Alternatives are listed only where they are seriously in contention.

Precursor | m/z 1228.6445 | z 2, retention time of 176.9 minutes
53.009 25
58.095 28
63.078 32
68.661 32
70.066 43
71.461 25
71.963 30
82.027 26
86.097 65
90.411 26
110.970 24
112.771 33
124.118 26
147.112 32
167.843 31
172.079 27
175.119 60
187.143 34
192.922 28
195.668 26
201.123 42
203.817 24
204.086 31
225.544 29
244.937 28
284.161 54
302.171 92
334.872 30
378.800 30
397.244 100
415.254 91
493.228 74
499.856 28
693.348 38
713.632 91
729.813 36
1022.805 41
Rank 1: TVTIYDPSAVEIADLGTQFFLR
How sure: weak, 60%
Observed mass: 2455.274 Da
Annotation:
  70.066 immonium P
  86.097 immonium L/I
  175.119 y1
  201.123 b2
  284.161 b3-H2O
  302.171 b3
  397.244 b4-H2O
  415.254 b4
  493.228 int. TIYD
  693.348 b6

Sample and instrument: Organism: Cryptococcus neoformans VNI. The sample: strain: clinical isolate 2807 (VNI); material: cytoplasmic protein extract of yeast cells; medium: minimal medium. Digestion enzyme: trypsin. The experiment used Q Exactive HF as its mass spectrometer.